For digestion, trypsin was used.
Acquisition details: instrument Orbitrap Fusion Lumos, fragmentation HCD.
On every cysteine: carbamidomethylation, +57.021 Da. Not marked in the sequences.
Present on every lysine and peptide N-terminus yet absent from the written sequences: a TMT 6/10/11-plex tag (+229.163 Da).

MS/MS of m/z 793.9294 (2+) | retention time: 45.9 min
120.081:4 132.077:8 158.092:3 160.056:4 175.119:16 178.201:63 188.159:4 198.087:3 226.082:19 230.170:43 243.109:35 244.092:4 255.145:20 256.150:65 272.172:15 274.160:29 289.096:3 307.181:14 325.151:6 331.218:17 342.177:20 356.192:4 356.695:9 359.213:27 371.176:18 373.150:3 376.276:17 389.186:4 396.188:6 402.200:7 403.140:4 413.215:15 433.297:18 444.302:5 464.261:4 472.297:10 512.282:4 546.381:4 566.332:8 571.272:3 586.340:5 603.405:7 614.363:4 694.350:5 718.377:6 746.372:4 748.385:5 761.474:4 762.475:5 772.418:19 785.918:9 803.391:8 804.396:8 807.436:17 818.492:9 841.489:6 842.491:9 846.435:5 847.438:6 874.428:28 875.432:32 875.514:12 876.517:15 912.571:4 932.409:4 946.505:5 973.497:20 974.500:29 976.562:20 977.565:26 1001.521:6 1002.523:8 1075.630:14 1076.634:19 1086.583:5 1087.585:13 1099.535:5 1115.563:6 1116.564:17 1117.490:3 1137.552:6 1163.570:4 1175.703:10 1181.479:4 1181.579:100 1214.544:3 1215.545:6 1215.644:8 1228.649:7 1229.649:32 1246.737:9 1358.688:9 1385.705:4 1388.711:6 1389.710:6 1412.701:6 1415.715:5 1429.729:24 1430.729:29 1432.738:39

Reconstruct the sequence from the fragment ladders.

In neutral form, the 2+ precursor at m/z 793.9294 has a mass of 1585.844 Da.

y ions read from the C-terminal end; the starting point is water plus a proton (19.018):
y1 175.119: +156.101 = R
y2 272.172: +97.053 = P
y(n) 614.363: +342.191 = a mass that would fit R + W
y(n) 841.489: +227.126 = a mass that would fit A + R, or L/I + N, or Q + V
y(n) 1001.521: +160.032 = C(+57.02)
y(n) 1115.563: +114.042 = N
y(n) 1228.649: +113.086 = L/I
Delta mass, final y ion to intact peptide (MH+): 358.20 = E with the terminal +229.16

For the b series, read from the N-terminus and start from a proton (1.007):
b1 359.213: +358.206 = E with the terminal +229.16
b2 472.297: +113.084 = L/I
b3 586.340: +114.043 = N
b4 746.372: +160.032 = C(+57.02)
b5 803.391: +57.019 = G
b6 874.428: +71.037 = A
b7 973.497: +99.069 = V
b8 1086.583: +113.086 = L/I

The complement of y 272.172 lies 229.10 from b 1086.583: a mass that would fit Q + T

These steps get as far as ELNCGAVL{229.10}PR, leaving the gaps open. L stands for leucine or isoleucine, which have the same mass.

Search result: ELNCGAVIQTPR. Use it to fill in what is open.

- QT: calculated 229.106, observed 229.10
The peptide's calculated mass is 1585.845 Da.

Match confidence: near certain, 99%
Annotation:
- y1, 175.119
- y2, 272.172
- y5, 614.363
- y8, 841.489
- y9, 1001.521
- y10, 1115.563
- y11, 1228.649
- b1, 359.213
- b2, 472.297
- b3, 586.340
- b4, 746.372
- b5, 803.391
- b6, 874.428
- b7, 973.497
- b8, 1086.583
- y1-NH3, 158.092
- y2-NH3, 255.145
- y3-NH3, 356.192
- a1, 331.218
- a2, 444.302
- a4, 718.377
- a6, 846.435
- whole tag, 230.170
- b5 iso1, 804.396